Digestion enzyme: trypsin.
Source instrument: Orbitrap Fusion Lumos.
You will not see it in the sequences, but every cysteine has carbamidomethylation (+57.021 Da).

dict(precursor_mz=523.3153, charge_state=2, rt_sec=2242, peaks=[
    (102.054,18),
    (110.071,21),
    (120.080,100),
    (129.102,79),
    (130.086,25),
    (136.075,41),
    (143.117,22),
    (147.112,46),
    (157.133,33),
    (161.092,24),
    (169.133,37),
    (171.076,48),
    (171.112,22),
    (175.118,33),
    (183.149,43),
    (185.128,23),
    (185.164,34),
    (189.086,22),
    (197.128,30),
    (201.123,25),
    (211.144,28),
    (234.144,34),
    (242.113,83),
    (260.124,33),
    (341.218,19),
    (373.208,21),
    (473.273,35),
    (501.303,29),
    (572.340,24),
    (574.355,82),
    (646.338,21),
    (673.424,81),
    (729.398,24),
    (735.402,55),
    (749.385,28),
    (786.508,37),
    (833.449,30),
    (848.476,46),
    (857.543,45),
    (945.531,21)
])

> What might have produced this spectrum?
STALVGLAVSK
Reliability: confident

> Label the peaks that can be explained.
| m/z | ion |
|---|---|
| 242.113 | b3-H2O |
| 574.355 | y6 |
| 673.424 | y7 |
| 129.102 | y1-H2O |
| 171.076 | b2-H2O |
| 147.112 | y1 |
| 857.543 | y9 |
| 786.508 | y8 |
| 234.144 | y2 |
| 260.124 | b3 |
| 130.086 | y1-NH3 |
| 161.092 | a2 |
| 189.086 | b2 |
| 373.208 | b4 |
| 341.218 | ALVG internal |

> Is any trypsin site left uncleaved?
There are none.

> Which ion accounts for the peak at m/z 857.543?
The peak at m/z 857.543 is the ion y9, which here means the last 9 residues (ALVGLAVSK), charge 1+.

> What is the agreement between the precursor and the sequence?
Calculation gives m/z 523.3162, hence an error of -1.8 ppm.

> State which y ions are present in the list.
y1, y2, y6, y7, y8 and y9.